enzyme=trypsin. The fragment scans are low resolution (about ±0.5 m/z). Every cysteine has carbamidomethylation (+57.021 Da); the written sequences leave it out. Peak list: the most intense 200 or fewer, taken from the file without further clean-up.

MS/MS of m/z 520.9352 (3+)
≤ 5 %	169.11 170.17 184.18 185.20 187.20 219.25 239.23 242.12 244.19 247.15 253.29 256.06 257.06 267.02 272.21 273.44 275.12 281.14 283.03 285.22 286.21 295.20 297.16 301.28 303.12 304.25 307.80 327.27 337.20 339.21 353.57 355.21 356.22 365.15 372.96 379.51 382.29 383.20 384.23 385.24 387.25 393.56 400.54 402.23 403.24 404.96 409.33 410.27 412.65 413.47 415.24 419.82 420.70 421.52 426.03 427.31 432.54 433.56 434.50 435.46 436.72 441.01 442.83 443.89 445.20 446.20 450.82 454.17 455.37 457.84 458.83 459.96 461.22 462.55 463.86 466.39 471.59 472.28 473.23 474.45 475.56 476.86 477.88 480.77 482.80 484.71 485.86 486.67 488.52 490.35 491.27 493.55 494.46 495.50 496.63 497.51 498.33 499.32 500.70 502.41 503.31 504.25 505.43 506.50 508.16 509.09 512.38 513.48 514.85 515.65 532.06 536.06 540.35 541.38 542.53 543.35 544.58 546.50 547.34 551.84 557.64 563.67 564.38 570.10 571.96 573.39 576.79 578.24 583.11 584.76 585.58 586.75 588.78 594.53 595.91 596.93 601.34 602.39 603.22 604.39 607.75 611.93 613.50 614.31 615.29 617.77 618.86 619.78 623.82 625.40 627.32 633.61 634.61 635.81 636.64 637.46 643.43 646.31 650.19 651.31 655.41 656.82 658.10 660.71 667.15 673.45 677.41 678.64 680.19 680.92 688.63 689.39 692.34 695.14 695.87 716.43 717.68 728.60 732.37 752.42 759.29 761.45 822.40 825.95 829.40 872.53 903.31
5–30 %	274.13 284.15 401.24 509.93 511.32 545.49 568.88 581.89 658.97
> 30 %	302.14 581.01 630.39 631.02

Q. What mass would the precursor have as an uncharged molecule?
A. 1559.784 Da; that is (m/z − 1.00728) times 3.

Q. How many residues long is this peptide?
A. Peptide length = 14 residues.

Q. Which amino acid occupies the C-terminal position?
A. R = arginine.

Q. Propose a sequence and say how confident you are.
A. DWVAAAFADVPSRR
Confidence: confident, 99%

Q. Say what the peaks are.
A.
y11++	581.01
y12++	630.39
b2	302.14
y10++	545.49
b2-H2O	284.15
y9++	509.93
a2	274.13
b4	472.28
b3-H2O	383.20
b4 M+1	473.23
b3-H2O M+1	384.23

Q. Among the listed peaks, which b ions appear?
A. b2 and b4.

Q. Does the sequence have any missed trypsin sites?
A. 1 skipped, after R13.

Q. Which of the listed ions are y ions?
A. y9, y10, y11 and y12.